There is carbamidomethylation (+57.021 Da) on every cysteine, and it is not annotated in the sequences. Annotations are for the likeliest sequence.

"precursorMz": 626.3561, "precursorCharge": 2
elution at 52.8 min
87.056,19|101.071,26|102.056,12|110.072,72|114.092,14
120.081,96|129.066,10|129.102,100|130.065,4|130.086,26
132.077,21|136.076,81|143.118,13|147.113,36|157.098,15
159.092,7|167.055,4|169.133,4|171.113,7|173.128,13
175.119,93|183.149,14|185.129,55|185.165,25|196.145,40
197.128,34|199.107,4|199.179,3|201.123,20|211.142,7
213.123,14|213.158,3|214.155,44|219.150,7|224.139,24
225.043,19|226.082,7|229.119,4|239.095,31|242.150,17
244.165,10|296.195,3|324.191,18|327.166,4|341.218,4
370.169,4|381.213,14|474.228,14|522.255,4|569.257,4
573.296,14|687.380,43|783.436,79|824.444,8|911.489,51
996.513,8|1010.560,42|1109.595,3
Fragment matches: y(1) +R (175.12), y(4) +SPD (474.23), y(5) +V (573.30), y(7) +PL (783.44), y(9) +GA (911.49), y(10) +V (1010.56), b(2) +QL (242.15), b(3) +V (341.22), y(3)-NH3 (370.17), b(2)-H2O (224.14), b(3)-NH3 (324.19), b(4)-NH3 (381.21), a(1) (101.07), a(2) (214.16)
Peptide: QLVGAPLVSPDR
Est. probability: 99%
Theoretical neutral mass: 1250.6983 Da; Error: -0.5 ppm; Matched intensity: 32%; Backbone bonds with an ion: 6 of 11; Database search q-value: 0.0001; Observed mass: 1250.698 Da; Order not shown by the fragments: Q1-L2, G4-A5, P6-L7, S9-D11

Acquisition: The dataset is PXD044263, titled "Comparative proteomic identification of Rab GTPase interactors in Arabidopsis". The sample material stems from Arabidopsis thaliana. The study sought candidate interactors of post-Golgi Rab GTPases in Arabidopsis roots. GFP-tagged RAB-A5c, RAB-A2a and RAB-G3f were pulled down with anti-GFP beads from crosslinked microsomes, with untagged wild-type Col-0 plants as control, about three replicates per line. Interactor lists were ranked by comparing the proteomes. The proteins had been digested by trypsin. The peptides were measured on Q Exactive.